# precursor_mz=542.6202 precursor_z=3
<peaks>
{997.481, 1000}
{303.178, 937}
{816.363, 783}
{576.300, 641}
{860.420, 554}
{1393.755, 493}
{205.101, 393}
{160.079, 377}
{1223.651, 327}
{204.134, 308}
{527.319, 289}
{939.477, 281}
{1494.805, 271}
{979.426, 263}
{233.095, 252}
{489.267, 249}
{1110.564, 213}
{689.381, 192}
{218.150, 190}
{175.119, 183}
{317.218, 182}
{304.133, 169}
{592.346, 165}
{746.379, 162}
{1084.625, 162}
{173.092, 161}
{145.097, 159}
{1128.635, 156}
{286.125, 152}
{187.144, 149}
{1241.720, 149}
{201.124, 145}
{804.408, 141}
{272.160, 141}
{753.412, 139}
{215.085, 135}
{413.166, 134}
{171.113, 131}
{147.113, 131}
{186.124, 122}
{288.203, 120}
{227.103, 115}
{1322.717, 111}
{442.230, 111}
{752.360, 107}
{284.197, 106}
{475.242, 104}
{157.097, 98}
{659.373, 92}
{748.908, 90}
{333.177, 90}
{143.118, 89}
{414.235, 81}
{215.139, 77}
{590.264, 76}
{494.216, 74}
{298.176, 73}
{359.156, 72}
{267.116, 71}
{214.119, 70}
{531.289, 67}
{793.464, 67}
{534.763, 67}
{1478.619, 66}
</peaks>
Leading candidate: MTAVLLHNSQLDQR
Match confidence: very high
Modifications: none; Molecular formula: C68H116N22O22S; Monoisotopic mass: 1624.8355 Da; Mass error: +2.0 ppm; Matched intensity: 47%; Backbone bonds with an ion: 11 of 13; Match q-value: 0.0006; Precursor neutral mass: 1624.839 Da; Residues the ladder does not order: S9-Q10, L11-D12
Assignments: 143.118 is internal AV-CO, 145.097 is internal TA-CO, 171.113 is internal AV, 173.092 is internal TA, 175.119 is y1, 205.101 is a2, 215.085 is b2-H2O, 233.095 is b2, 272.160 is internal TAV, 284.197 is internal AVL, 286.125 is b3-H2O, 303.178 is y2, 304.133 is b3, 531.289 is y4, 746.379 is y6, 860.420 is y7, 997.481 is y8, 1110.564 is y9, 1223.651 is y10, 1322.717 is y11, 1393.755 is y12, 1494.805 is y13

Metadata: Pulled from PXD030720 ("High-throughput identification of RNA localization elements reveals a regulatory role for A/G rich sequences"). This one is from Mus musculus. Recorded for this sample: material: RNA pull-down eluate from differentiated neuronal cell lysate; extract: desthiobiotinylated RNA affinity purification. The peptides come from proteins digested with trypsin. Mass spectrometer: Q Exactive HF. Fragment peaks have been charge-reduced to 1+ wherever their charge could be determined.